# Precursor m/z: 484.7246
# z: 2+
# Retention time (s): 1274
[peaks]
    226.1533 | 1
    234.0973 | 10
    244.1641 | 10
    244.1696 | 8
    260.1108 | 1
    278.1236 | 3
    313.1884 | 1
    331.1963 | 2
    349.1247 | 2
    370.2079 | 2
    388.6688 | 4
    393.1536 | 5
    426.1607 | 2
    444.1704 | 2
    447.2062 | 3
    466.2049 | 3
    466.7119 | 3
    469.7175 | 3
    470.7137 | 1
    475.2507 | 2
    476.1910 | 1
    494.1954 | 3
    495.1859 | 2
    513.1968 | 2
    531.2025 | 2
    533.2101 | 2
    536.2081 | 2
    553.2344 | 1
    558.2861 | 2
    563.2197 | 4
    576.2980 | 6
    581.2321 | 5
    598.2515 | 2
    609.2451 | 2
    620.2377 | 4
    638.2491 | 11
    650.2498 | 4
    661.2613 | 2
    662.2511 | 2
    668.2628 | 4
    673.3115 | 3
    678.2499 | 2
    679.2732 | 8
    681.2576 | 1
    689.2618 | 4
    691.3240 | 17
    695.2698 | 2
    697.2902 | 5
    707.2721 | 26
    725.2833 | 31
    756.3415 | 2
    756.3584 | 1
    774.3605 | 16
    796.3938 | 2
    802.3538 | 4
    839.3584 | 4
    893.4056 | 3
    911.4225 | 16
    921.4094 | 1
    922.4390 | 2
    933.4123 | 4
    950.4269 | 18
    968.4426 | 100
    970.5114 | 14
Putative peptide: M(ox)DFDISPK
Est. probability: 70%
Competing matches: anything else (30%)
Observed mass: 967.435 Da
Peak identities: y2-H2O = 226.1533; y2 = 244.1641; y3-H2O = 313.1884; y3 = 331.1963; b5-H2O = 620.2377; b5 = 638.2491; a6 = 697.2902; b6-H2O = 707.2721; b6 = 725.2833; precursor = 968.4426

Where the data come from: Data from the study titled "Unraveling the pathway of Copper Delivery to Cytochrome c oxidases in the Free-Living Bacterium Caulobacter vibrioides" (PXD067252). The sample analysed here came from Caulobacter vibrioides NA1000. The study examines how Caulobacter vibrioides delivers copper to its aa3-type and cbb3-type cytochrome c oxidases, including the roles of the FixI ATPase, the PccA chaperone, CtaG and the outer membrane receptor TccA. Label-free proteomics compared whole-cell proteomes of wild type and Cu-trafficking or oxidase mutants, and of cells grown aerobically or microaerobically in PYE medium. Experimental condition: strain: NA1000; material: whole cells. Digestion protease: trypsin. Note that the instrument was timsTOF Pro.